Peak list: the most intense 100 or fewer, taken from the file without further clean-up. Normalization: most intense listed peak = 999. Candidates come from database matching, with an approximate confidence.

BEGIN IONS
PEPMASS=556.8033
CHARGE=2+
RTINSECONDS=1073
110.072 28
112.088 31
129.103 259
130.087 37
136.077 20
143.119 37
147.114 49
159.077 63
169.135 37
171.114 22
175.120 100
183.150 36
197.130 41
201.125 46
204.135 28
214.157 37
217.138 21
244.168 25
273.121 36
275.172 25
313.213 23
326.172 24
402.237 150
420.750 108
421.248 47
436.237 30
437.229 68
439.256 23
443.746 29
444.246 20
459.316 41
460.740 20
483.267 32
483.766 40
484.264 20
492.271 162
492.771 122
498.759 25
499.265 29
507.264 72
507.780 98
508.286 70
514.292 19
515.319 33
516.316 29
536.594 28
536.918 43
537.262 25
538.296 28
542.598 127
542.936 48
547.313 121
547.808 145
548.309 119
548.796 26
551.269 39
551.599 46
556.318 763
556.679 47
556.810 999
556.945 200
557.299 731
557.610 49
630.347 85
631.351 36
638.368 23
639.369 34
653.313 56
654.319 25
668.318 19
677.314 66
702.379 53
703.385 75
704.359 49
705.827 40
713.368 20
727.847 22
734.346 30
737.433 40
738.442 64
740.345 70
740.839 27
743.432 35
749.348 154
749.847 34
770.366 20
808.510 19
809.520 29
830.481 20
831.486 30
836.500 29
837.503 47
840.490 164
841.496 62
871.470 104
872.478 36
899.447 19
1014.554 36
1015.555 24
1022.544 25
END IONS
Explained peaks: 147.114 = y1, 402.237 = y4, 515.319 = y5, 630.347 = y6, 743.432 = y7, 840.490 = y8, 420.750 = y8++, 159.077 = b2, 273.121 = b3, 483.267 = b5, 129.103 = y1-H2O, 130.087 = y1-NH3, 547.808 = prec-H2O++, 421.248 = y8++ 13C, 548.309 = prec-H2O++ 13C, 631.351 = y6 13C, 841.496 = y8 13C
Proposed sequence: TGNPIDIPASK - 99%
Modified residues: none
Precursor error: +4.2 ppm
Share of listed intensity explained: 19%
Source protein: HU family DNA-binding protein (C3Y92_04360, A0A4P6HI84)
Position in protein: 66-76
Stretches of unproven order: T1-G2, P8-S10
Looks chimeric with: DLGRPVVVKADGLAAGK (3+), giving 204.135 = y2, 275.172 = y3, 516.316 = y6, 638.368 = b6, 702.379 = y8, 737.433 = b7, 830.481 = y9, 836.500 = b8

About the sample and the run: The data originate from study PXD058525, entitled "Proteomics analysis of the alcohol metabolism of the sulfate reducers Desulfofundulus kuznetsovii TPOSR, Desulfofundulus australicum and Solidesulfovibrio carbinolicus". The proteins had been digested by trypsin. MS instrument: Orbitrap Exploris 480 | fragmentation: HCD.